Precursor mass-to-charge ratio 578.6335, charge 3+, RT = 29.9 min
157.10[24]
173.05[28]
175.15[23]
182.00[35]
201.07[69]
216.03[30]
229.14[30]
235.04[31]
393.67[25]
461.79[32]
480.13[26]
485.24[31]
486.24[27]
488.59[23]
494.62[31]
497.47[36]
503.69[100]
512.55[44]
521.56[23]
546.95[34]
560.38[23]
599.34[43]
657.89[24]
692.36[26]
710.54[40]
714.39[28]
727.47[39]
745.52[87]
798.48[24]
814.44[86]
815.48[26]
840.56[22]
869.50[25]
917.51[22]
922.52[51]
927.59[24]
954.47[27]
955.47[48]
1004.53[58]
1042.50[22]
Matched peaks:
745.52: y6
1004.53: y9
599.34: b12-18^2 or b6-18
710.54: y13^2
216.03: b2
657.89: y12-18^2
917.51: y8
Candidates, best first:
#1 NTVSQSISGDPEIDK[Label:13C(6)15N(2)]K[Label:13C(6)15N(2)] [probable]
PTMs: a heavy SILAC label on K15 and a heavy SILAC label on K16
Elemental formula: C59[13C]12H120N16[15N]4O29
Explained intensity: 21%
Bonds covered: 5 of 15
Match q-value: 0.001
Taxon: Homo sapiens
Observed mass: 1732.879 Da
Residues the ladder does not order: N1-T2, S4-I7, G9-D10, P11-K16

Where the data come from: Species: Homo sapiens. Recorded for this sample: strain: HEK293 Flp-In T-REx; material: whole cell lysate; medium: SILAC DMEM high glucose with 10% dialyzed FBS; time: 72 h after siRNA transfection; silac mix: TRABD siRNA versus non-targeting siRNA. For digestion, trypsin was used. Instrument used: Orbitrap Ascend. Fragmentation used: HCD. Fragment masses are of low resolution, good to about 0.5 m/z.